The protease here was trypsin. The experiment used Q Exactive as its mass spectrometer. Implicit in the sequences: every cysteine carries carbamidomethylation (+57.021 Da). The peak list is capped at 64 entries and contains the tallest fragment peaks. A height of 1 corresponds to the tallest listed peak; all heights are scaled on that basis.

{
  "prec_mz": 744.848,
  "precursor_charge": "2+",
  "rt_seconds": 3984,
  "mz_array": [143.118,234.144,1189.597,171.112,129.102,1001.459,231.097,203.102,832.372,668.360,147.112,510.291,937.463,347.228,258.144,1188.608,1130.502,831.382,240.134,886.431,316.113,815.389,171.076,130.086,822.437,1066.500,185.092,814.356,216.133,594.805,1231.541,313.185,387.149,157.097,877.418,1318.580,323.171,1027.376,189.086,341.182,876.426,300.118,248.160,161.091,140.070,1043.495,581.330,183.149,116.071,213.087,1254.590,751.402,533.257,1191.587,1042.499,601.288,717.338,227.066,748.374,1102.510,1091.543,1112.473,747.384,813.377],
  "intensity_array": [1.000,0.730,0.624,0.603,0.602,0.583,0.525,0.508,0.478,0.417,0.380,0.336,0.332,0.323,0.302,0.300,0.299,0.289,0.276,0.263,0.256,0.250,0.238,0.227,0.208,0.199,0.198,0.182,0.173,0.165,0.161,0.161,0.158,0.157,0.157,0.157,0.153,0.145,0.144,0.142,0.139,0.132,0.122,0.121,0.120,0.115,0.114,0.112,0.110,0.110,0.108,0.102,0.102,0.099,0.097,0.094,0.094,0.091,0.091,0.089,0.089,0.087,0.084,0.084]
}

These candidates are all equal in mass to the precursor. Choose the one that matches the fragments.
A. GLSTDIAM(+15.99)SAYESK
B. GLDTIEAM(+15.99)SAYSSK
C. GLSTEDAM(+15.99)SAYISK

C = GLSTEDAM(+15.99)SAYISK. Matched b and y ion counts: 7 for A, 5 for B and 14 for C.

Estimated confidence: 99%
Matched peaks: 129.102 = y(1)-H2O; 130.086 = y(1)-NH3; 143.118 = a(2); 147.112 = y(1); 161.091 = internal ST-CO; 171.076 = internal ST-H2O; 171.112 = b(2); 189.086 = internal ST; 203.102 = internal TE-CO; 213.087 = internal TE-H2O; 216.133 = y(2)-H2O; 231.097 = internal TE; 234.144 = y(2); 240.134 = b(3)-H2O; 258.144 = b(3); 316.113 = internal EDA; 341.182 = b(4)-H2O; 347.228 = y(3); 510.291 = y(4); 581.330 = y(5); 668.360 = y(6); 751.402 = y(7)-CH4SO; 815.389 = y(7); 822.437 = y(8)-CH4SO; 886.431 = y(8); 937.463 = y(9)-CH4SO; 1001.459 = y(9); 1066.500 = y(10)-CH4SO; 1130.502 = y(10); 1231.541 = y(11); 1254.590 = y(12)-CH4SO; 1318.580 = y(12)